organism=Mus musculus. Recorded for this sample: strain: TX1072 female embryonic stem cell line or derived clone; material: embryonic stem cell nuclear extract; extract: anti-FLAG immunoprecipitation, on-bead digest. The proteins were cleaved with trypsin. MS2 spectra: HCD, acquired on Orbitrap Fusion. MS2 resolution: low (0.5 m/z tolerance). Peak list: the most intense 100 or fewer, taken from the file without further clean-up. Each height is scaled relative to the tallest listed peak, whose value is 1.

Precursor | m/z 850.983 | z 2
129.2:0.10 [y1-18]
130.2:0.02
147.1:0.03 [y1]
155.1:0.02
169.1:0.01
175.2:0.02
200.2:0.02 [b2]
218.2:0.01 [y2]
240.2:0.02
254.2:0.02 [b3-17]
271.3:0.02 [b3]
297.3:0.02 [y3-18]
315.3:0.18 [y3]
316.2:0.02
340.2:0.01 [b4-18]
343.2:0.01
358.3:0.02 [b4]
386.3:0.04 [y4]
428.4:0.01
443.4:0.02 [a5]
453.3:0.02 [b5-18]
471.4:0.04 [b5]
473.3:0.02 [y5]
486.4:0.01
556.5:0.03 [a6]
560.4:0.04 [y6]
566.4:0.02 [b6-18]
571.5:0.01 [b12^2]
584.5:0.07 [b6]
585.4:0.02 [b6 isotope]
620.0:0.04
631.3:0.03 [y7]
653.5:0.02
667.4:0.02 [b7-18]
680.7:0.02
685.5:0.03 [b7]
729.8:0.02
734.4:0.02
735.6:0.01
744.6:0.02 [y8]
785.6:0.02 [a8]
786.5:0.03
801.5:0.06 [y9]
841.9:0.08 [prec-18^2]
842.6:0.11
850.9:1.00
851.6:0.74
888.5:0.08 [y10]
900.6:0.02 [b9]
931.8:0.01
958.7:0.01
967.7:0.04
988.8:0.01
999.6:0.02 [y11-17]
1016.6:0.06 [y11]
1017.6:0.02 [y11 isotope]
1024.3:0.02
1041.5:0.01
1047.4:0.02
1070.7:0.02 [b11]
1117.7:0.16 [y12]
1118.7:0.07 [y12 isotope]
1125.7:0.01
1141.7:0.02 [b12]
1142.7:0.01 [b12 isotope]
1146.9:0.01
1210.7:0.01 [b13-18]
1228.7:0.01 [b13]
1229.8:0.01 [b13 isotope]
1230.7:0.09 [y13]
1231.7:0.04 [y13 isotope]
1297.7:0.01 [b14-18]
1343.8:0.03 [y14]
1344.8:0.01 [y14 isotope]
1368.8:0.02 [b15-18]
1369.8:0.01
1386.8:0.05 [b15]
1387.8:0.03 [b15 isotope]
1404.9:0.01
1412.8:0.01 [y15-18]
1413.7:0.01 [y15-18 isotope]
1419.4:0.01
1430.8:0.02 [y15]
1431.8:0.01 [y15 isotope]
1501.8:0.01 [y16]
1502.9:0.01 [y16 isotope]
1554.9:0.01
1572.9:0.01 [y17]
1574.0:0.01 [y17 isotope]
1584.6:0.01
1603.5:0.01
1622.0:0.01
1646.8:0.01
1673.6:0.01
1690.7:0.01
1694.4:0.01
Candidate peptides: {"KAASLLTQSGLASSAPAK": 0.99}
Formula: C73H129N21O25
Calculated monoisotopic mass: 1699.9468 Da
Bonds covered: 17 of 17
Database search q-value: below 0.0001
Measured neutral mass: 1699.951 Da